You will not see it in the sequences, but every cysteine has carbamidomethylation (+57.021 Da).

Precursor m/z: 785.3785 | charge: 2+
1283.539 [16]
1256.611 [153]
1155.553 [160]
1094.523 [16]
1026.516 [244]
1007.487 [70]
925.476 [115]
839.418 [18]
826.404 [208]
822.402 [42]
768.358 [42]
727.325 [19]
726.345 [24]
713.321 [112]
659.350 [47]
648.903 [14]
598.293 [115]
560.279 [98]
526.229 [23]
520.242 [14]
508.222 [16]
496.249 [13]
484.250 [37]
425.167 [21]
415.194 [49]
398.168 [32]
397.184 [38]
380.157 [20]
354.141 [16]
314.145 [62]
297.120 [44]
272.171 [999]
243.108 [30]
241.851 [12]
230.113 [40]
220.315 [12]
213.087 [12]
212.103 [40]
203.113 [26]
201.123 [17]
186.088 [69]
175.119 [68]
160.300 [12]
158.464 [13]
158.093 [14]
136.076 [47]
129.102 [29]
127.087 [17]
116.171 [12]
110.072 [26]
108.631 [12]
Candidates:
1) ANQTETVLDNPDPR (99%)
Chemical formula: C64H104N20O26
Calculated mass: 1568.7431 Da
Precursor error: -0.4 ppm
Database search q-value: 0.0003
Taxon: Pseudomonas aeruginosa
Precursor neutral mass: 1568.742 Da
Residues the ladder does not order: A1-N2, P11-D12
Fragment assignments: a2+ = 158.09, y1+ = 175.12, b2+ = 186.09, int(TV) = 201.12, int(NP) = 212.10, int(PD) = 213.09, int(QT) = 230.11, int(NQ) = 243.11, y2+ = 272.17, b3-NH3+ = 297.12, b3+ = 314.15, b4-H2O+ = 397.18, b4-NH3+ = 398.17, b4+ = 415.19, y4+ = 484.25, b5-H2O+ = 526.23, y5+ = 598.29, y6+ = 713.32, b7-H2O+ = 726.35, b7-NH3+ = 727.33, y7+ = 826.40, b8-H2O+ = 839.42, y8+ = 925.48, y9+ = 1026.52, y10+ = 1155.55, y11+ = 1256.61

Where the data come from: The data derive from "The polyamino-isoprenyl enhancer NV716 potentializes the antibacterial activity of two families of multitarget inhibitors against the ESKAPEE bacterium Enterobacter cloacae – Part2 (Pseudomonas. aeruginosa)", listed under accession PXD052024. This sample is of Pseudomonas aeruginosa BWHPSA046 origin. Recorded for this sample: strain: PAO1; material: total cell lysate; extract: streptavidin enrichment of desthiobiotin-clicked proteins. Digestion was done with trypsin. Instrument used: Q Exactive Plus. Fragments with a clear isotope pattern were recalculated as singly charged ions.